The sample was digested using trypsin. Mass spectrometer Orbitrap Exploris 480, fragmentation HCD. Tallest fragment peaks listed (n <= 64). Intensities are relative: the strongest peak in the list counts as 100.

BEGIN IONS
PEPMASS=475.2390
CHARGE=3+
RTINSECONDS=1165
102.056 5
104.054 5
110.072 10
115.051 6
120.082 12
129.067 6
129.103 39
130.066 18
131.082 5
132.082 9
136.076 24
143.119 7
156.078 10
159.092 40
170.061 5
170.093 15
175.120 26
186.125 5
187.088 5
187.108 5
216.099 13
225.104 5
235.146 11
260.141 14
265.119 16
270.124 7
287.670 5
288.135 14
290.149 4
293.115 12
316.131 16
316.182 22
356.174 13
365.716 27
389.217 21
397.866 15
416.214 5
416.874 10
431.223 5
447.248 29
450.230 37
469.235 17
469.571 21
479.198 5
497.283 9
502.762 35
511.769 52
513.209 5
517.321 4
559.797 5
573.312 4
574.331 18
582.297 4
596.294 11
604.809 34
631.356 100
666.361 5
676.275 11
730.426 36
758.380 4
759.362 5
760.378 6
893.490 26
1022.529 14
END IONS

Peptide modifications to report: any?
No, nothing to report.

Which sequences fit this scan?
GGTWEYVGGKVDR [0.99]

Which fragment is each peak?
{"y6": 631.356, "y9 2+": 511.769, "Imm-W": 159.092, "y7": 730.426, "y9-H2O 2+": 502.762, "y10 2+": 604.809, "y8 2+": 447.248, "y7 2+": 365.716, "y1": 175.120, "y8": 893.490, "Imm-Y": 136.076, "y6 2+": 316.182, "y3": 389.217, "precursor-H2O 3+ 13C": 469.571, "y5": 574.331, "precursor-H2O 3+": 469.235, "internal WE": 316.131, "internal EY-CO": 265.119, "internal TW-CO": 260.141, "internal TW": 288.135, "y9": 1022.529, "b3": 216.099, "internal EY": 293.115, "y10-NH3 2+": 596.294, "b6-H2O": 676.275, "internal TW-H2O": 270.124, "b2": 115.051, "b5-H2O": 513.209, "internal WEY": 479.198, "Imm-E": 102.056, "y5 2+": 287.670, "internal GK": 186.125, "y2": 290.149}